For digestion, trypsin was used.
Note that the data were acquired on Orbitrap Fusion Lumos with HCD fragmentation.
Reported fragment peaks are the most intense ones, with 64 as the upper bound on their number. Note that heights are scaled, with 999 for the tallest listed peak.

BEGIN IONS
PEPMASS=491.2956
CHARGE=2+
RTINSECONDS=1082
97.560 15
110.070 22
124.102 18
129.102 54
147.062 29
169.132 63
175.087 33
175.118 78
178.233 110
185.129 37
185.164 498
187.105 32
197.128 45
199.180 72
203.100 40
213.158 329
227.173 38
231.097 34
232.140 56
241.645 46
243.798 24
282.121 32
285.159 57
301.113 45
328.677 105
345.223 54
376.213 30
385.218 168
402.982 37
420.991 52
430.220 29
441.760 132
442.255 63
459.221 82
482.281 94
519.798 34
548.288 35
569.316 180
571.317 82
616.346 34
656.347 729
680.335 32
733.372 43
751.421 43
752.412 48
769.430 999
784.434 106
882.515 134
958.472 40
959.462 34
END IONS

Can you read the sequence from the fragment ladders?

With a charge of 2+, the precursor at m/z 491.2956 amounts to 980.577 Da as a neutral molecule.

The y series goes from the C-terminus, and its starting value is water plus a proton (19.018):
y1 175.118: +156.100 = R
y2 232.140: +57.022 = G
y3 345.223: +113.083 = L/I
y4 482.281: +137.058 = H
y5 569.316: +87.035 = S
y6 656.347: +87.031 = S
y7 769.430: +113.083 = L/I
y8 882.515: +113.085 = L/I
Taking the last y ion from MH+ leaves 99.07 = V

The peptide VLLSSHLGR is the match, with a theoretical mass of 980.577 Da. Note that the steps do not separate L from I.

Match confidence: almost certain
What each peak is: Imm-H (110.070); y1 (175.118); a2 (185.164); LL-CO internal (199.180); b2 (213.158); LL internal (227.173); y2 (232.140); y4^2+ (241.645); y5^2+ (285.159); y6^2+ (328.677); y3 (345.223); y7-H2O^2+ (376.213); y7^2+ (385.218); y8^2+ (441.760); y4 (482.281); y5 (569.316); y6 (656.347); y7-H2O (751.421); y7-NH3 (752.412); y7 (769.430); y8 (882.515)